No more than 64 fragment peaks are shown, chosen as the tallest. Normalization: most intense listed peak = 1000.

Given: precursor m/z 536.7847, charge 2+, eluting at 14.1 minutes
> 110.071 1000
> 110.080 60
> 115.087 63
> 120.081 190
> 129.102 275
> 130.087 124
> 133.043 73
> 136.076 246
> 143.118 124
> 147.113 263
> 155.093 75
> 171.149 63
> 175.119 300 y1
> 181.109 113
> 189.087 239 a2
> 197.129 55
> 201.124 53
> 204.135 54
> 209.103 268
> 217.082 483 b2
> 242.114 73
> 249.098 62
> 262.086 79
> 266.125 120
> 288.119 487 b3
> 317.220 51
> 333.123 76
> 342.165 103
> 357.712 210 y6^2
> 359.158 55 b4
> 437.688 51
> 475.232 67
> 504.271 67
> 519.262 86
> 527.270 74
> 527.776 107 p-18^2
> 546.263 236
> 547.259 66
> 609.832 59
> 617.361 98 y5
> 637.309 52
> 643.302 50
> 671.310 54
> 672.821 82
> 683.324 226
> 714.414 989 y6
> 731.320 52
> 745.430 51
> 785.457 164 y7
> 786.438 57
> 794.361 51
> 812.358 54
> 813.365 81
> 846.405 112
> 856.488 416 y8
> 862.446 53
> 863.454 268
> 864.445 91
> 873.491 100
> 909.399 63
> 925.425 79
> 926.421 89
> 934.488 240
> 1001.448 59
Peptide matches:
1. SEAAPIETVR	near certain, 99%
Modifications: none | Formula: C45H77N13O17 | Calculated mass: 1071.5560 Da | Precursor mass error: -1.1 ppm | Explained intensity: 36% | Cleavages seen: 5 of 9 | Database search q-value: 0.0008 | Neutral mass: 1071.555 Da | Order taken from the database: S1-E2, I6-V9

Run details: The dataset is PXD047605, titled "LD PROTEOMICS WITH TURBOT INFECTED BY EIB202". The sample material stems from Scophthalmus maximus. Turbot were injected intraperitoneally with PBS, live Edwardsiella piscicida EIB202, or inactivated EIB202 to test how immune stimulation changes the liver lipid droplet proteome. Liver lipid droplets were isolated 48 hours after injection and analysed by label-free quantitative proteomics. Sample details: material: liver lipid droplets; time: 48 hours post-injection; treatment: PBS injection (control). Peptides were produced with trypsin as the protease. MS instrument: Q Exactive HF | fragmentation: HCD.